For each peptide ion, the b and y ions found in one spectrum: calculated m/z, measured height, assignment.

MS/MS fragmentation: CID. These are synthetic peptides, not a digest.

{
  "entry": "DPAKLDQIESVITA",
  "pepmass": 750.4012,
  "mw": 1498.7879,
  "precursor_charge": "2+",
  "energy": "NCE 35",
  "data": [[284.124,2,"b_3"],[304.187,7,"y_3"],[412.219,9,"b_4"],[490.287,4,"y_5"],[505.761,2,"b_9++"],[525.303,8,"b_5"],[549.277,6,"b_10++"],[598.812,25,"b_11++"],[619.330,11,"y_6"],[640.330,14,"b_6"],[644.361,3,"y_12++"],[655.354,82,"b_12++"],[692.888,7,"y_13++"],[705.877,100,"b_13++"],[732.414,17,"y_7"],[768.389,11,"b_7"],[860.472,5,"y_8"],[881.473,21,"b_8"],[975.499,2,"y_9"],[1010.515,17,"b_9"],[1088.583,2,"y_10"],[1097.547,8,"b_10"],[1196.616,44,"b_11"],[1309.700,27,"b_12"]]
}

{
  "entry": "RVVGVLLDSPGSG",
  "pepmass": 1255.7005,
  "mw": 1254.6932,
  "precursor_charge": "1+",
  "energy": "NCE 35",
  "data": [[624.419,1,"b_6"],[737.503,3,"b_7"],[852.530,100,"b_8"],[939.562,4,"b_9"],[1180.668,2,"b_12"]]
}

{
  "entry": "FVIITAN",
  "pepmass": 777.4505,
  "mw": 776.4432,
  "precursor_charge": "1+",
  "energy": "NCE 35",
  "data": [[247.144,7,"b_2"],[305.146,2,"y_3"],[360.228,29,"b_3"],[418.230,17,"y_4"],[473.312,31,"b_4"],[531.314,13,"y_5"],[574.360,38,"b_5"],[645.397,100,"b_6"]]
}